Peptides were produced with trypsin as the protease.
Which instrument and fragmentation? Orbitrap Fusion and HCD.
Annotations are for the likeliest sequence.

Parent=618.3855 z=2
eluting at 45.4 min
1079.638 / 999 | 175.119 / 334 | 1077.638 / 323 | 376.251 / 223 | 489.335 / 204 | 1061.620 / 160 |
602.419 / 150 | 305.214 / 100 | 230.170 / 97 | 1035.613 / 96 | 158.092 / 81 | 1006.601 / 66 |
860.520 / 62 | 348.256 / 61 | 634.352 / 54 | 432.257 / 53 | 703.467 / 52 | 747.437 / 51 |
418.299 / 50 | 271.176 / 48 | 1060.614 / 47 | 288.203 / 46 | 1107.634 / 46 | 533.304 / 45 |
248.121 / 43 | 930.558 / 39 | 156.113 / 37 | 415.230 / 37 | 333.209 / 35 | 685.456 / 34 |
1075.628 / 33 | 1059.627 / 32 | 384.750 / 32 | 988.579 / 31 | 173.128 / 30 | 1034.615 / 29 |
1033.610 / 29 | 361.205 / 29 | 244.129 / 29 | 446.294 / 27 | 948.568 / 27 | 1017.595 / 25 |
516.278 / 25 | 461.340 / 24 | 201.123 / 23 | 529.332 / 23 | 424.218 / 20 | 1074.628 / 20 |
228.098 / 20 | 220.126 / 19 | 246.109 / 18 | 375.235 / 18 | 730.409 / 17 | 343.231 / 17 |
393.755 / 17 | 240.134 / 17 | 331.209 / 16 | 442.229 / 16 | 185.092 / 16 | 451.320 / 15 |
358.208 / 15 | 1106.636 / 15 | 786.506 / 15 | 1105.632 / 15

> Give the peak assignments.
y1+ (175.119); b1+ (376.251); b2+ (489.335); b3+ (602.419); cleaved tag (305.214); y1-NH3+ (158.092); y8+ (860.520); a1+ (348.256); y6+ (634.352); y4+ (432.257); b4+ (703.467); y7+ (747.437); y2-NH3+ (271.176); y2+ (288.203); y5+ (533.304); b7-H2O+ (930.558); y4-NH3+ (415.230); b4-H2O+ (685.456); b7+ (948.568); y5-NH3+ (516.278); a2+ (461.340); int. TGS-H2O (228.098); int. TGS (246.109); y3+ (375.235); y7-NH3+ (730.409); y3-NH3+ (358.208); b5-H2O+ (786.506)

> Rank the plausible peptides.
[TMTpro]-ALLTTGSLR
How sure: 0.99